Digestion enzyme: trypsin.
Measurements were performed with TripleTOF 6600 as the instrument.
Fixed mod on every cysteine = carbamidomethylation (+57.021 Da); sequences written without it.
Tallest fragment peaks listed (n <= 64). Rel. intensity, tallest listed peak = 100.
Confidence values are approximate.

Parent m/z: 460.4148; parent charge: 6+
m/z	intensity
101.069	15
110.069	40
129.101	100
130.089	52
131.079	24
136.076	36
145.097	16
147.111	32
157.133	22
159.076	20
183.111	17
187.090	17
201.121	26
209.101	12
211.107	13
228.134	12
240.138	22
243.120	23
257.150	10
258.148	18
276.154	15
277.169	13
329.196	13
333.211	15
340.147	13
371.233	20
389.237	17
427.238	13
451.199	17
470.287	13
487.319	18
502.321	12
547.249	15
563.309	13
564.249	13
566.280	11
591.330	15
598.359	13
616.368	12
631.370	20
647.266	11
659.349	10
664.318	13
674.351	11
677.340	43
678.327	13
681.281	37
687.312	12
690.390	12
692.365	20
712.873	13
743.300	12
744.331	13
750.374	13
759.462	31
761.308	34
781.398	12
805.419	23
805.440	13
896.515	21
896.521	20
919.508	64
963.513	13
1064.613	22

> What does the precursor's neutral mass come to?
From (m/z − 1.00728) × 6 we get 2756.445 Da.

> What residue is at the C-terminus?
That is lysine (K).

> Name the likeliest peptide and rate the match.
- LKEVQTALNQAHGESSPAHKELLEK [99%]

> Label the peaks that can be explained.
110.069 [H immonium] | 129.101 [y1-H2O+] | 130.089 [y1-NH3+] | 147.111 [y1+] | 258.148 [y2-H2O+] | 276.154 [y2+] | 371.233 [b3+] | 389.237 [y3+] | 502.321 [y4+] | 563.309 [b10++] | 598.359 [b5+] | 631.370 [y5+] | 712.873 [y13++] | 759.462 [y6+] | 781.398 [y14++] | 896.521 [y7+] | 1064.613 [y9+]

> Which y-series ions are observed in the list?
y1, y2, y3, y4, y5, y6, y7, y9, y13 and y14.

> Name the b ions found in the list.
b3, b5 and b10.

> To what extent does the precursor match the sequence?
The calculated value is m/z 460.4149, and the resulting error is -0.2 ppm.

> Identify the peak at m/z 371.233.
The identity of the m/z 371.233 peak is b3+: the first 3 residues (LKE), charge 1+.